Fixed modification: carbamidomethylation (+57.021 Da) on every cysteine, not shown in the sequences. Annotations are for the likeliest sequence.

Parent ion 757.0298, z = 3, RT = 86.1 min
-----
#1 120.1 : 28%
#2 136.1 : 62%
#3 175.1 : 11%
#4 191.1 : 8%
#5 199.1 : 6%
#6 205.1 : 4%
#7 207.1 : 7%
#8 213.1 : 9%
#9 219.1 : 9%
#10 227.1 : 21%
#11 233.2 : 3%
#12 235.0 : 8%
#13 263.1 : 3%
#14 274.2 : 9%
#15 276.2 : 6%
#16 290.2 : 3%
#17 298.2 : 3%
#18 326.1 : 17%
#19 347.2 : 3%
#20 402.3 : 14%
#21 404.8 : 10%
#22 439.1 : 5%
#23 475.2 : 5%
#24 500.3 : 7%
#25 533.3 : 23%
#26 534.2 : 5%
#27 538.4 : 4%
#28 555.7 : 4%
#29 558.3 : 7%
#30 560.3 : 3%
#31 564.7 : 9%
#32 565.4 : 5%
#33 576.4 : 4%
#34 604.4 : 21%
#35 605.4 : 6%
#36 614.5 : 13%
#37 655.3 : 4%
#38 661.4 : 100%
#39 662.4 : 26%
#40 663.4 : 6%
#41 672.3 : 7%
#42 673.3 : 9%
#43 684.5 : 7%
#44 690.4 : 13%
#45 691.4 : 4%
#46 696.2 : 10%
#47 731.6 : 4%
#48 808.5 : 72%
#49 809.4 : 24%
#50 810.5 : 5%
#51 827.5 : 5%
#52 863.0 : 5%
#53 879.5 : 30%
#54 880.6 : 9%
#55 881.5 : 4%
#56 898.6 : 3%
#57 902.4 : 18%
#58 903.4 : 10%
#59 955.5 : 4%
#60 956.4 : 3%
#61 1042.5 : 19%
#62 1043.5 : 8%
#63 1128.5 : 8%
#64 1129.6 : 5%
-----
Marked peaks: y6+ = 661.4, y7+ = 808.5, Imm-Y = 136.1, y8+ = 879.5, Imm-F = 120.1, y7+ isotope = 809.4, y4+ = 533.3, y5+ = 604.4, y9+ = 1042.5, b10+ = 902.4, y3+ = 402.3, b13++ = 614.5, b8+ = 690.4, y1+ = 175.1, b14++ = 696.2, b10+ isotope = 903.4, y7++ = 404.8, y8+ isotope = 880.6, b2+ = 219.1, b12++ = 564.7, b8-NH3+ = 673.3, y2+ = 274.2, a2+ = 191.1, b12+ = 1128.5, y9+ isotope = 1043.5, b8-H2O+ = 672.3, b7-H2O+ = 558.3, b11++ = 500.3, y12++ = 684.5, y4+ isotope = 534.2, b6+ = 475.2, b12+ isotope = 1129.6, b8+ isotope = 691.4, b15++ = 731.6, b7+ = 576.4, b4+ = 347.2, b3+ = 290.2
Peptide call: FAAGGATNPDPEVYAFGAMQVR (very strong, 99%)
Molecular formula: C101H149N27O31S; Mass error: +1.9 ppm; Explained intensity: 77%; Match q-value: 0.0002; Observed mass: 2268.068 Da

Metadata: Organisms in this study: Rhizobium sp. Leaf68 and Sphingomonas sp. Leaf257. Proteolysis: trypsin. Data were collected with HCD fragmentation on Orbitrap Fusion. Low-resolution MS/MS; allow 0.5 m/z on fragment masses.